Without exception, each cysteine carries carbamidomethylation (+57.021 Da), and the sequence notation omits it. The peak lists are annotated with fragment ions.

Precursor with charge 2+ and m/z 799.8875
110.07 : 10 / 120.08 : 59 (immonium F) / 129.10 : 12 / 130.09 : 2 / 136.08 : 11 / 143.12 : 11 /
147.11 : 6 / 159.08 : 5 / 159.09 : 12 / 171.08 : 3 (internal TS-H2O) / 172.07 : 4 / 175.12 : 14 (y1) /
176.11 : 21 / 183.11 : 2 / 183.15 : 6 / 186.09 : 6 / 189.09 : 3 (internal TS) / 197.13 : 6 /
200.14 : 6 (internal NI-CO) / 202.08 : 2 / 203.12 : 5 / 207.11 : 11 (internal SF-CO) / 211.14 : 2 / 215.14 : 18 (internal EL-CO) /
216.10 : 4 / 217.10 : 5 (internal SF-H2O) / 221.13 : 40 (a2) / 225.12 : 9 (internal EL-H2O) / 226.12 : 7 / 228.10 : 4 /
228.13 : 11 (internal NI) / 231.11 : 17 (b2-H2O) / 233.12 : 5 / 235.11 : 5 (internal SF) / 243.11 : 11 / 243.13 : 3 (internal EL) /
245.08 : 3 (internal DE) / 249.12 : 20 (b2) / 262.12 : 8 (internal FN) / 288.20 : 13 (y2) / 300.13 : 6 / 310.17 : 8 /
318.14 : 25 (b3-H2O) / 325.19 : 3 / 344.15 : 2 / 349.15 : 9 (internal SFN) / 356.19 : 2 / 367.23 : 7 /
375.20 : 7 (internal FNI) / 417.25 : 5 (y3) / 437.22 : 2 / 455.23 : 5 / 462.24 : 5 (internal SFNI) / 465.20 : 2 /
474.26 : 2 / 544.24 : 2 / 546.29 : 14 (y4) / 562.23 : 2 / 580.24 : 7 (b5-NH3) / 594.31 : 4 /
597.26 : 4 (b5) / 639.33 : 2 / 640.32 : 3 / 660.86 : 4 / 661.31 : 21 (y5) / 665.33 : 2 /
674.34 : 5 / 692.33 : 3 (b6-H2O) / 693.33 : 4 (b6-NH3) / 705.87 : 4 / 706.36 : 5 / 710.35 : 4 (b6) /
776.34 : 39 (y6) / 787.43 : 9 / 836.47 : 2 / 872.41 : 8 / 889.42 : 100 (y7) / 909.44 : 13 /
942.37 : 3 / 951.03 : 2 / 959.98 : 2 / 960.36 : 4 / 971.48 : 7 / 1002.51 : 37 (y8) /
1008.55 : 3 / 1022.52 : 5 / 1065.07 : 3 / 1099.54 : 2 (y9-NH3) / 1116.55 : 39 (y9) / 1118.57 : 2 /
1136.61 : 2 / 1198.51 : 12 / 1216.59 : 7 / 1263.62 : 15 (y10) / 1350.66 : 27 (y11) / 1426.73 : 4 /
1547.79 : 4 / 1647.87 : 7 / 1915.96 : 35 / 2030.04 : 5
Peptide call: FTSFNILDDEELR
Certainty: 99%
Alternatives: -
PTMs: none
Chemical formula: C71H107N17O25
Mass error: -1.2 ppm
Intensity explained: 63%
From protein: Glutaredoxin-related protein 5, mitochondrial (NEMVEDRAFT_v1g131043, A7STF1)
Location: 43-55
Taxon: Nematostella vectensis

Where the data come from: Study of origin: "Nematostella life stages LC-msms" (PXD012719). Material from Nematostella vectensis was analysed. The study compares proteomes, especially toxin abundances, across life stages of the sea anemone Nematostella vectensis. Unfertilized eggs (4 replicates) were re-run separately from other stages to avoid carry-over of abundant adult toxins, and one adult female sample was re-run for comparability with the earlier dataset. Proteolysis: trypsin. Instrument = Q Exactive. Fragments with a clear isotope pattern were recalculated as singly charged ions.